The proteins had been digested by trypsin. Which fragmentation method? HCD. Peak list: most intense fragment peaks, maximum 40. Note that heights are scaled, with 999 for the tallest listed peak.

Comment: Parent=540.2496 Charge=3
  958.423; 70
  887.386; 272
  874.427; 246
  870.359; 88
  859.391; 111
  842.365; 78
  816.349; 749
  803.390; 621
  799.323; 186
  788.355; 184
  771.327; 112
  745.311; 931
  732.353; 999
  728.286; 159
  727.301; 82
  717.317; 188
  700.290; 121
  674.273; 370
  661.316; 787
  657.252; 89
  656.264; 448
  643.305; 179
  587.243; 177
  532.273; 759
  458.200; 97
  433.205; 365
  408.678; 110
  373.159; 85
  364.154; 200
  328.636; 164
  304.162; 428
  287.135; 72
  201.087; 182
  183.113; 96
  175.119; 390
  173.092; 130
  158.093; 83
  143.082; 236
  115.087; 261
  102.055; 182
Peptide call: (+43.01)-REEESAAAAEVEER (90%)
Chemical formula: C63H103N21O29 | Monoisotopic mass: 1617.7231 Da | Mass error: +2.4 ppm | Explained intensity: 96% | Measured neutral mass: 1617.727 Da | Stretches of unproven order: R1-E3
Ions assigned:
- 732.353: y6
- 745.311: b6
- 661.316: y5
- 532.273: y4
- 816.349: b7
- 803.390: y7
- 656.264: b5-H2O
- 304.162: y2
- 175.119: y1
- 674.273: b5
- 433.205: y3
- 887.386: b8
- 115.087: AA-CO internal
- 874.427: y8
- 143.082: AA internal
- 364.154: b6-H2O 2+
- 717.317: a6
- 799.323: b7-NH3
- 788.355: a7
- 201.087: AE internal
- 102.055: Imm-E
- 643.305: y5-H2O
- 587.243: b4
- 328.636: b5-H2O 2+
- 728.286: b6-NH3
- 173.092: AE-CO internal
- 859.391: a8
- 408.678: b7 2+
- 458.200: b3
- 657.252: b5-NH3
- 870.359: b8-NH3
- 373.159: b6 2+
- 158.093: y1-NH3
- 727.301: b6-H2O
- 287.135: y2-NH3
- 958.423: b9